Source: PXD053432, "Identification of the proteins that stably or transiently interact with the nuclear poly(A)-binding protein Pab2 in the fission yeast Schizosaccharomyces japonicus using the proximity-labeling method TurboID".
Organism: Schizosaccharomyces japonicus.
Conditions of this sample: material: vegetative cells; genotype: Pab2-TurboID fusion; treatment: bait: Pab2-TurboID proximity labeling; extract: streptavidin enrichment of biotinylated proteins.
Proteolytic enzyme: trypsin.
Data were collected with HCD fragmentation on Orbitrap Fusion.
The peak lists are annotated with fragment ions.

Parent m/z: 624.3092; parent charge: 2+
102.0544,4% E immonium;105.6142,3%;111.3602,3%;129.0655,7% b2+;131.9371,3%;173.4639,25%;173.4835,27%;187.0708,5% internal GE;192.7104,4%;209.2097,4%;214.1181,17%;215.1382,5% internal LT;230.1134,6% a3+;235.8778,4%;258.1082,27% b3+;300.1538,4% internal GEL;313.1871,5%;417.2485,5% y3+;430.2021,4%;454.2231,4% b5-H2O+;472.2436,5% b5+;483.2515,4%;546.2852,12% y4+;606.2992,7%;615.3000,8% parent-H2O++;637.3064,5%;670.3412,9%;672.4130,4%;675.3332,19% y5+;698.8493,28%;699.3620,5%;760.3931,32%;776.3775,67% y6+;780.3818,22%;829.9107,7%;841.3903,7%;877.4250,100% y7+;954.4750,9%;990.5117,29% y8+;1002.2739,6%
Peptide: AGELTTEELER
Confidence: 99%
Other candidates: nothing close
Modifications: none; Precursor error: -0.2 ppm; Matched intensity: 56%; Backbone bonds with an ion: 7 of 10; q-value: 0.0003; Protein's organism: Schizosaccharomyces japonicus; Residues the ladder does not order: A1-G2, L9-R11